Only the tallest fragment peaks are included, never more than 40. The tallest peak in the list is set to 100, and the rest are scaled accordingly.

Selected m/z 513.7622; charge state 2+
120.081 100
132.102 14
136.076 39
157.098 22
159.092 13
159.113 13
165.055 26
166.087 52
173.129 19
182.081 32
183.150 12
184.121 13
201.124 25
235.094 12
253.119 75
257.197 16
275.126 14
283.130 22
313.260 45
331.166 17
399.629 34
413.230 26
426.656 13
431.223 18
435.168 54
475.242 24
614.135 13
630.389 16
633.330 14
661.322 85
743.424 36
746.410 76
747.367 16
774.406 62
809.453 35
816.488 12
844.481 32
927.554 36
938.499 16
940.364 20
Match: VTHHWISF
Match confidence: firm
Theoretical neutral mass: 1025.5083 Da | Error: +1.5 ppm | Intensity explained: 49% | Cleavages seen: 5 of 7 | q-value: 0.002 | Source protein: Protein sprouty homolog 4 (SPRY4, Q9C004) | Protein positions: 85-92 | Species: Homo sapiens | Precursor neutral mass: 1025.510 Da
Fragment ions:
120.081 → imm. F
159.092 → imm. W
166.087 → y1
173.129 → a2
201.124 → b2
253.119 → y2
275.126 → HH internal
331.166 → b5(2+)
431.223 → b7(2+)
475.242 → b4
633.330 → a5
661.322 → b5
746.410 → a6
774.406 → b6

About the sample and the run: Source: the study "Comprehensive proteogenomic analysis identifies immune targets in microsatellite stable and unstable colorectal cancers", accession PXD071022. The material is from Homo sapiens. Experimental condition: material: primary tumor tissue (colon); clinical group: colorectal adenocarcinoma; extract: HLA class I peptides (W6/32 immunoprecipitation). The peptides were analyzed without enzymatic digestion. Measured on Orbitrap Ascend.